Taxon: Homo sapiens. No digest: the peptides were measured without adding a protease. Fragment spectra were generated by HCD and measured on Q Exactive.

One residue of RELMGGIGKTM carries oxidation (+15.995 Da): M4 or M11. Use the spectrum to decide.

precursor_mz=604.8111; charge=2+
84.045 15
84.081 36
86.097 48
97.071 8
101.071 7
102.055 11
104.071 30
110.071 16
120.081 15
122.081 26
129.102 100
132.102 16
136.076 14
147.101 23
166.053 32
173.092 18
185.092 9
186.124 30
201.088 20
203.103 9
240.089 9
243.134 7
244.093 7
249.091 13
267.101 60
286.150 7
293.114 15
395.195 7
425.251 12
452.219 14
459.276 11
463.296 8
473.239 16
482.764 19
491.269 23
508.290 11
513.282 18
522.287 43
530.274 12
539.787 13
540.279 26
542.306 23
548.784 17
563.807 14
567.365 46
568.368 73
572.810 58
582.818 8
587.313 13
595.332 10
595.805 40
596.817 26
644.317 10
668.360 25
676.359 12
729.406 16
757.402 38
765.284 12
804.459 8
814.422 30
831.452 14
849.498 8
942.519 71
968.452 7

Ion evidence (y2 at 267.101, b10 2+ at 522.287 and b9 at 942.519) fits M11, not M4. The modification sits at M11, so the peptide is RELMGGIGKTM[Oxidation].

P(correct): 0.99
What each peak is:
84.045,E-H2O immonium
84.081,K-NH3 immonium
86.097,L/I immonium
102.055,E immonium
166.053,y1
203.103,y2-CH4SO
249.091,y2-H2O
267.101,y2
286.150,b2
395.195,y3
452.219,y4
513.282,b10-H2O 2+
522.287,b10 2+
530.274,b4
572.810,p-CH4SO 2+
595.805,p-H2O 2+
644.317,b6
729.406,a7
757.402,b7
814.422,b8
942.519,b9